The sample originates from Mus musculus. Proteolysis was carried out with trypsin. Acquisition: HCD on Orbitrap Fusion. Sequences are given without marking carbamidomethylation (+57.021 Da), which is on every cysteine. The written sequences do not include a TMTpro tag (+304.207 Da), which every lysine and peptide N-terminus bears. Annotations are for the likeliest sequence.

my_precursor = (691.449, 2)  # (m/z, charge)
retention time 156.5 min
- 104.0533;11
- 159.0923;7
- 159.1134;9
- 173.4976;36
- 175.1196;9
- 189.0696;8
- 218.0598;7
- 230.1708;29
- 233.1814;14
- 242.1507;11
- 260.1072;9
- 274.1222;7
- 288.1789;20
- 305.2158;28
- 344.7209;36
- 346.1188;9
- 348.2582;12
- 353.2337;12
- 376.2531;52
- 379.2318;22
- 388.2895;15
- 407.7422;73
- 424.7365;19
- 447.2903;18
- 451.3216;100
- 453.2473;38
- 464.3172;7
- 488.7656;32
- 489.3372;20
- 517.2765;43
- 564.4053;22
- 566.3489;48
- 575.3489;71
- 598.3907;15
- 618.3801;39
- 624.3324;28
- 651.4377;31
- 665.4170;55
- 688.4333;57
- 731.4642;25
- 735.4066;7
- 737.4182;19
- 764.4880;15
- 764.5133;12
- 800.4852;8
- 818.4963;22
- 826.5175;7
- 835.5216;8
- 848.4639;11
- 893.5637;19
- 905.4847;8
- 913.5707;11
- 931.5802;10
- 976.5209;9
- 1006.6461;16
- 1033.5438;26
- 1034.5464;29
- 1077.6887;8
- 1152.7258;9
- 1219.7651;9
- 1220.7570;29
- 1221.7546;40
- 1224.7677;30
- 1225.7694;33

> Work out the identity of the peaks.
m/z 451.3216: y1
m/z 564.4053: y2
m/z 651.4377: y3
m/z 893.5637: y5
m/z 447.2903: y5^2+
m/z 1006.6461: y6
m/z 376.2531: b1
m/z 489.3372: b2
m/z 618.3801: b3
m/z 731.4642: b4
m/z 818.4963: b5
m/z 931.5802: b6
m/z 800.4852: b5-H2O
m/z 913.5707: b6-H2O
m/z 348.2582: a1
m/z 305.2158: intact tag

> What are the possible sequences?
AIELSLK
Confidence in the match: very high
Another precursor seems to contribute: AAQLCGAGMAAVVDK (3+), giving y2 566.3489, b3 575.3489, y3 665.4170, b4 688.4333, y4 764.4880, y5 835.5216, b5 848.4639, b6 905.4847, b7 976.5209, b8 1033.5438